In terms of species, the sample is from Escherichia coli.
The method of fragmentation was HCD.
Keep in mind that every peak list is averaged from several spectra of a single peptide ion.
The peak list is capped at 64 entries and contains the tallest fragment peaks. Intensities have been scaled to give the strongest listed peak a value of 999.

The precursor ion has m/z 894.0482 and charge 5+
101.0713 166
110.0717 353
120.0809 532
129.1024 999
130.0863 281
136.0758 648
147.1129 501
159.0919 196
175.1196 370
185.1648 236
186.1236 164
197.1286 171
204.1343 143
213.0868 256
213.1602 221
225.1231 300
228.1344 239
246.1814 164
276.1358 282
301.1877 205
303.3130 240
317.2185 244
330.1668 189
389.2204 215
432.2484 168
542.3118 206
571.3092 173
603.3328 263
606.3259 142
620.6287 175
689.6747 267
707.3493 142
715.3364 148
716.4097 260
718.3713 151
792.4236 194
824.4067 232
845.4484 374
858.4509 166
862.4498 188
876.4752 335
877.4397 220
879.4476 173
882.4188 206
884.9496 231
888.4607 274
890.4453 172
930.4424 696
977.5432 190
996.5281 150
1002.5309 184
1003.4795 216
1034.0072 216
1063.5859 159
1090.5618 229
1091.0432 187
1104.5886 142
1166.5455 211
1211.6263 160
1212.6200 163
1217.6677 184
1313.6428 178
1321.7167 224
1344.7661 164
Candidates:
* M(+15.99)KLFAQGTSLDLSHPHVMGILNVTPDSFSDGGTHNSLIDAVK - probable, 90%
Modified residues: oxidation on M1 | Chemical formula: C195H309N53O63S2 | Theoretical neutral mass: 4465.2046 Da | Share of listed intensity explained: 46% | Bond coverage: 16 of 41 | Species: Escherichia coli
Peak identities: 129.1024 = y1-H2O, 930.4424 = y18++, 120.0809 = immonium F, 147.1129 = y1, 110.0717 = immonium H, 276.1358 = b2, 130.0863 = y1-NH3, 689.6747 = b19+++, 317.2185 = y3, 824.4067 = y16++, 1090.5618 = b20++, 1321.7167 = b12, 1034.0072 = b19++, 389.2204 = b3, 792.4236 = b7, 620.6287 = y18+++, 890.4453 = b16++, 432.2484 = y4, 101.0713 = immonium Q, 246.1814 = y2, 1212.6200 = y12 M+1, 1211.6263 = y12, 718.3713 = b6-NH3, 996.5281 = y9, 707.3493 = y14++, 606.3259 = y12++